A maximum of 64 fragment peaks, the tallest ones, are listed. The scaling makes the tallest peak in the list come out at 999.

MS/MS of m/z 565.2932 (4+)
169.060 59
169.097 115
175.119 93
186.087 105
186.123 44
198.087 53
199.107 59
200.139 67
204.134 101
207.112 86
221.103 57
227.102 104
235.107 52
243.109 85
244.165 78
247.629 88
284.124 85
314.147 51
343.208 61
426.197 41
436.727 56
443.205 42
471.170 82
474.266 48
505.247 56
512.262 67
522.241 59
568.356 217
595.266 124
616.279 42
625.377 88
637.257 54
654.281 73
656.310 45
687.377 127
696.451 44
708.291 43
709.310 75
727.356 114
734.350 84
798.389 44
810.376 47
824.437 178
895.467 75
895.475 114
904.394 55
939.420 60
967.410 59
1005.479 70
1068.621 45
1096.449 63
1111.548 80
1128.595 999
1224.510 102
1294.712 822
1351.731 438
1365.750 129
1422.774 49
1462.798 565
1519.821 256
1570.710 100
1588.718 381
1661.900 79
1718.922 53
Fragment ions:
* 175.119 = y1
* 243.109 = b2
* 284.124 = internal GPE
* 314.147 = b3
* 343.208 = y3
* 426.197 = internal PEGAA
* 471.170 = internal PEED
* 568.356 = y5
* 637.257 = b7-NH3
* 654.281 = b7
* 696.451 = y6
* 708.291 = b8-NH3
* 1068.621 = y9
* 1294.712 = y11
* 1365.750 = y12
* 1462.798 = y13
* 1661.900 = y16
First choice: (+57.02)-GQAGPEGAAPAPEEDKKPKPAR
Match confidence: 0.55
Lower-ranked matches: GQAGPE(+57.02)GAAPAPEEDKKPKPAR (prob. 0.10)
The site of the modification is ambiguous.
Neutral mass: 2257.144 Da

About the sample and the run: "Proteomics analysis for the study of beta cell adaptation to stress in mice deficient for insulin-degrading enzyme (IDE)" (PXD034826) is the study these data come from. Taxonomy: Mus musculus. The study asks how deficiency of insulin-degrading enzyme (IDE) affects protein homeostasis and the unfolded protein response in pancreatic beta cells. Islets from three IDE knockout and three wild-type non-obese diabetic (NOD) mice were compared by label-free proteomics, each sample injected three times. Conditions of this sample: strain: NOD; material: pancreatic islets. Digestion protease: trypsin. Acquisition was done on timsTOF. Fragment peaks have been charge-reduced to 1+ wherever their charge could be determined.